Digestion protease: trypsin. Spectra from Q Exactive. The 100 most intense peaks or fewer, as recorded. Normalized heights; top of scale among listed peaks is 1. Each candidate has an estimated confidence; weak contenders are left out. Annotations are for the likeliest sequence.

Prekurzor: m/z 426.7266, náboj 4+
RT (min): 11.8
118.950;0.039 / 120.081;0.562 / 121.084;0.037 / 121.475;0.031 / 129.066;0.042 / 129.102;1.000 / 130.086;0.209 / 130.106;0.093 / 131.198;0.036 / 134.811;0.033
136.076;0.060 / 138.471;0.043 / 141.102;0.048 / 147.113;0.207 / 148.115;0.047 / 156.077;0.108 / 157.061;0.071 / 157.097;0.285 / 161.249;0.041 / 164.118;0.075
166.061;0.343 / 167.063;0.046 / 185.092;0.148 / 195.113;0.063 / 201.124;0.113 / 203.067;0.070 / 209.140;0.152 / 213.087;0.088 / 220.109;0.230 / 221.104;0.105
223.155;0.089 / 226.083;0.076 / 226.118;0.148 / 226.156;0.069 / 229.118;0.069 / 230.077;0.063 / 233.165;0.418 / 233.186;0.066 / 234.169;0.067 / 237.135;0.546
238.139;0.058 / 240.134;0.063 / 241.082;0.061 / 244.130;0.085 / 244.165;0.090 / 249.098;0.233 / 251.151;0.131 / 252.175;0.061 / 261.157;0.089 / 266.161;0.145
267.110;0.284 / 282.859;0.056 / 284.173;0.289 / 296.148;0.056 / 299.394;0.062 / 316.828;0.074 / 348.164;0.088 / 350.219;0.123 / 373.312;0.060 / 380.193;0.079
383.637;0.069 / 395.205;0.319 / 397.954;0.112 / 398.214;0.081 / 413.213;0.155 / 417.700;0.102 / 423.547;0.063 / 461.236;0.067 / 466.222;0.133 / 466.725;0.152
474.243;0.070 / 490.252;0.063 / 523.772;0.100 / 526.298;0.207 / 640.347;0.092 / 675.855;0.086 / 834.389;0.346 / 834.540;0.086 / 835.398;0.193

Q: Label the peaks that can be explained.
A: y1-H2O 129.10 | y1-NH3 130.09 | y1-H2O iso1 130.11 | y1 147.11 | y1 iso1 148.12 | a2 209.14 | b2 237.14 | b2 iso1 238.14 | y2-H2O 266.16 | y2 284.17 | b3 350.22 | int. IEH 380.19 | y3-H2O 395.21 | y3 413.21 | b12+++ 474.24 | y8-H2O++ 490.25 | b9-H2O++ 523.77 | y4 526.30 | y5 640.35

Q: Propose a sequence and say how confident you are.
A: VHLDKNQQTNIEHK [99%]